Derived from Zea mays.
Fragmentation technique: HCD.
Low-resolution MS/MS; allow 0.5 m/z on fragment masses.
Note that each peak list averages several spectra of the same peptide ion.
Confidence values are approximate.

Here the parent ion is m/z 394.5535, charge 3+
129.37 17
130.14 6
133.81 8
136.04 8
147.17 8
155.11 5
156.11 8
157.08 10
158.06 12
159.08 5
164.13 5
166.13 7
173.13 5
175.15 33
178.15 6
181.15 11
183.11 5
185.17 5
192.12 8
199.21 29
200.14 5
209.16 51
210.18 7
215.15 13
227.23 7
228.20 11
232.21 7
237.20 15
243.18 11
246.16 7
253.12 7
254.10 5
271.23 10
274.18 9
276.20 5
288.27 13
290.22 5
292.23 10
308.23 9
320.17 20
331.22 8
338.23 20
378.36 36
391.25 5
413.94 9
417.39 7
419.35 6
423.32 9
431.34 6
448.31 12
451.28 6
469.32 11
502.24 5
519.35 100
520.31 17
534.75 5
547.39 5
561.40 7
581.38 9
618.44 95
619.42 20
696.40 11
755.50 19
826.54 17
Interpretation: LLEAHVAC(+57.02)LR
Certainty: 0.99
Molecular formula: C51H88N16O14S
Calculated mass: 1180.6387 Da
Bond coverage: 8 of 9
Stretches of unproven order: none
Matched peaks:
y(1)-H2O: 157.08
y(1): 175.15
a(2): 199.21
b(2)-H2O: 209.16
b(2): 227.23
y(2)-NH3: 271.23
y(2): 288.27
b(3)-H2O: 338.23
y(6)^2: 378.36
y(7)^2: 413.94
y(3): 448.31
y(8)-H2O^2: 469.32
y(4): 519.35
y(4) iso1: 520.31
y(5): 618.44
y(5) iso1: 619.42
y(6): 755.50
y(7): 826.54